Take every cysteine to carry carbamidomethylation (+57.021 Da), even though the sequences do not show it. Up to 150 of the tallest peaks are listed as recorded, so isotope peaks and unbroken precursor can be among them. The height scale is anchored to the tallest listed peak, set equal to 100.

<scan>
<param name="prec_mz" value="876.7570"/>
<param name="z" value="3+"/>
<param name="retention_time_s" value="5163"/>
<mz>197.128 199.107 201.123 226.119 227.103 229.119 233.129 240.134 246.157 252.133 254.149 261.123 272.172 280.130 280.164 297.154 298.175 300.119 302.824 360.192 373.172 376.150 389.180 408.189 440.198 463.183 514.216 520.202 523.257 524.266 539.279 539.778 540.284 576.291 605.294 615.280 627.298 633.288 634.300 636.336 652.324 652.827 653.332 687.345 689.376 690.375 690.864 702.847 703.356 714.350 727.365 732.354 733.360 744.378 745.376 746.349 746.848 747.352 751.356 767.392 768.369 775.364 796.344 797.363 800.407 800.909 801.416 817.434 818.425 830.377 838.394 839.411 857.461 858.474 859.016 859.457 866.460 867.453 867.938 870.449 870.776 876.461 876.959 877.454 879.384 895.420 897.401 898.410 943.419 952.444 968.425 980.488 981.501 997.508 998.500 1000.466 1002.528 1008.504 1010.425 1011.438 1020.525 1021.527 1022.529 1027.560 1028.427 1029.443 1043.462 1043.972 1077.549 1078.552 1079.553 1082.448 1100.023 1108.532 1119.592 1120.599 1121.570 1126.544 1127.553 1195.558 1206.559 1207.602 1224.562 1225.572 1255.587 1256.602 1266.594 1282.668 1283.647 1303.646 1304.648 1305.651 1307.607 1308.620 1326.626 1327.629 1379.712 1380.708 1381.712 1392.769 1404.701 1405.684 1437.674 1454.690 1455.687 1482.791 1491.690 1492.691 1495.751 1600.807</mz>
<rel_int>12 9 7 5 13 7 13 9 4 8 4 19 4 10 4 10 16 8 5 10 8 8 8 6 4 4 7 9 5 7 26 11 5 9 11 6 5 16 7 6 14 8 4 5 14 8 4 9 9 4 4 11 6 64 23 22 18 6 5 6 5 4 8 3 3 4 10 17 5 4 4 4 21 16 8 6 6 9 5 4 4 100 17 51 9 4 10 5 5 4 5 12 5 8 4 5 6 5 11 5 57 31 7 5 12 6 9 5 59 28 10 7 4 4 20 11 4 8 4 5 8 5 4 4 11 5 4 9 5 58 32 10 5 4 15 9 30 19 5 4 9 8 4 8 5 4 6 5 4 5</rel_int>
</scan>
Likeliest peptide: PSDYGIYTMPVTPEPYQLCAVAR [0.99]
Calculated monoisotopic mass: 2627.2400 Da | Error: +3.5 ppm | Explained intensity: 33% | Bond coverage: 15 of 22 | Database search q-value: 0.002 | Source protein: Cytochrome P450 2D26 (Cyp2d26, Q8CIM7) | Species: Mus musculus | Observed mass: 2627.249 Da | Residues the ladder does not order: P1-D3, P10-V11, P13-E14, C19-V21, A22-R23
Fragment matches: y2 = 246.157; PVT-H2O internal = 280.164; PVT internal = 298.175; b3 = 300.119; PYQ internal = 389.180; b4 = 463.183; b5 = 520.202; y9++ = 539.279; y9++ isotope = 539.778; y9++ 2nd isotope = 540.284; y5 = 576.291; a6 = 605.294; b6-H2O = 615.280; b6 = 633.288; y11++ = 652.324; y11++ isotope = 652.827; y11++ 2nd isotope = 653.332; y6 = 689.376; y6 isotope = 690.375; y12++ = 702.847; b7 = 796.344; y7-NH3 = 800.407; y14++ = 800.909; y7 = 817.434; b8-H2O = 879.384; b8 = 897.401; b8 isotope = 898.410; y8 = 980.488; b9-H2O = 1010.425; b9-H2O isotope = 1011.438; b9 = 1028.427; y9 = 1077.549; y9 isotope = 1078.552; y9 2nd isotope = 1079.553; b11-H2O = 1206.559; b11 = 1224.562; b11 isotope = 1225.572; y11 = 1303.646; y11 isotope = 1304.648; y11 2nd isotope = 1305.651; b12-H2O = 1307.607; b12-H2O isotope = 1308.620; y12 = 1404.701; y14 = 1600.807

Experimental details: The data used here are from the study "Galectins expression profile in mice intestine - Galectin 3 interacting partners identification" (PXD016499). The sample is from Mus musculus. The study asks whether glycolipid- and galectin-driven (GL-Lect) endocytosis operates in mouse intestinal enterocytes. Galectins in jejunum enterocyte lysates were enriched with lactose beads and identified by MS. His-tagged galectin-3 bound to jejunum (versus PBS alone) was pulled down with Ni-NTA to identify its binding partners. The digestion used trypsin. Fragmentation mode: HCD.